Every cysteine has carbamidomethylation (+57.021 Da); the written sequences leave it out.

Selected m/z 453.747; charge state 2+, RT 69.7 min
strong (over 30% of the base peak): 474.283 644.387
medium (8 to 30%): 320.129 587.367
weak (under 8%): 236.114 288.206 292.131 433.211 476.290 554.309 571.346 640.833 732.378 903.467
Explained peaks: 644.39 y(5), 474.28 y(3), 587.37 y(4), 320.13 b(3), 732.38 b(6), 433.21 b(4), 288.21 y(2), 292.13 a(3)
Suggested sequence: N[+0.9840]FGIWLR
Confidence in the match: 98%
Mods: deamidation on N1 | Theoretical neutral mass: 905.4759 Da | Matched intensity: 89% | Cleavages seen: 5 of 6 | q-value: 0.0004 | Order not fixed by the main ion series: N1-F2

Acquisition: In terms of species, the sample is from Arabidopsis thaliana. Recorded for this sample: material: flower buds; treatment: pull-down with RFP-Trap; extract: formaldehyde cross-linked RFP-Trap immunoprecipitate. The proteins were cleaved with trypsin. These spectra were measured on timsTOF Pro 2.